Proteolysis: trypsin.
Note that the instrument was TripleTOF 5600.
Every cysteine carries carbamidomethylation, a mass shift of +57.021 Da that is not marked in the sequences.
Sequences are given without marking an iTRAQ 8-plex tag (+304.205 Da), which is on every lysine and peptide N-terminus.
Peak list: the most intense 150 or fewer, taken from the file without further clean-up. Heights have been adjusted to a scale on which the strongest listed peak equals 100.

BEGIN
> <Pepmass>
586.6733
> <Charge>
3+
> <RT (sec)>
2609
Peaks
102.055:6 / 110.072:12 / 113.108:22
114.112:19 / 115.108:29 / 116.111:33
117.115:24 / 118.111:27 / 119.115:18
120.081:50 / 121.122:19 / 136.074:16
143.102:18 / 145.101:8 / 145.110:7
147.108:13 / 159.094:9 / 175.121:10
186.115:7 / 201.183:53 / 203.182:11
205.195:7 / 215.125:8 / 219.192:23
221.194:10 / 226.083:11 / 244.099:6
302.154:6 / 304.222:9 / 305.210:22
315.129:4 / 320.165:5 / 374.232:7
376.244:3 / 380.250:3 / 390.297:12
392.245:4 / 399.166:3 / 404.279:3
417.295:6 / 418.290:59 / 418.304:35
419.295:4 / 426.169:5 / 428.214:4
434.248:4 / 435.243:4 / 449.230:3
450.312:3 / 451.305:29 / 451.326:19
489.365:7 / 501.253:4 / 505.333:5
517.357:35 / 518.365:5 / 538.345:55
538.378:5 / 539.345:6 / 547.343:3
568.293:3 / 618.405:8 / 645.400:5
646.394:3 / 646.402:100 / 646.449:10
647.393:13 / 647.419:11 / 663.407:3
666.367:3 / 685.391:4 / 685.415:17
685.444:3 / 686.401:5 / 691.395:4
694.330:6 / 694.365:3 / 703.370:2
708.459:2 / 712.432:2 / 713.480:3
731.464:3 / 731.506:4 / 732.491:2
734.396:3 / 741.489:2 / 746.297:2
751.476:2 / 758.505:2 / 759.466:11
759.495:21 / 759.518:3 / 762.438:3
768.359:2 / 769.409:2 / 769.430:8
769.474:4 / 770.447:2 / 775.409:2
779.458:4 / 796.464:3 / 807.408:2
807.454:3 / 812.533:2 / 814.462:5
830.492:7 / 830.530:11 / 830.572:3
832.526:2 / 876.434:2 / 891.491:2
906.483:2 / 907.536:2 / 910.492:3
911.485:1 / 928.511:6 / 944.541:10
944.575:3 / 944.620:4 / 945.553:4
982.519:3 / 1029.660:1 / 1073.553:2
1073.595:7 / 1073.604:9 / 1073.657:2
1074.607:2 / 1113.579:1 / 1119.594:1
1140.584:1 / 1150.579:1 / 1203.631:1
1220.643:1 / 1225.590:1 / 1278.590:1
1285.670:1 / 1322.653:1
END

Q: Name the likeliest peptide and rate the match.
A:
1) LVELANEFSK [99%]

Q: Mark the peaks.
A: 102.06 = Imm-E; 113.11 = reporter; 114.11 = reporter; 115.11 = reporter; 116.11 = reporter; 117.12 = reporter; 118.11 = reporter; 119.12 = reporter; 121.12 = reporter; 305.21 = cleaved tag; 315.13 = ANE internal; 390.30 = a1; 418.29 = b1; 419.30 = b1+i; 428.21 = ELAN internal; 451.33 = y1; 489.37 = a2; 517.36 = b2; 538.35 = y2; 539.35 = y2+i; 618.41 = a3; 646.40 = b3; 685.42 = y3; 741.49 = b4-H2O; 759.50 = b4; 796.46 = y4-H2O; 812.53 = b5-H2O; 814.46 = y4; 830.53 = b5; 910.49 = y5-H2O; 928.51 = y5; 944.58 = b6; 982.52 = y6-NH3; 1073.60 = b7; 1074.61 = b7+i; 1203.63 = b8-NH3

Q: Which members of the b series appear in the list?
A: b1, b2, b3, b4, b5, b6 and b7.

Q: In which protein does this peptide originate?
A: ATP-dependent RNA helicase (Ahy_A08g041084, A0A445C1K7), residues 687 to 696 (not unique: other genes encoding it, 1).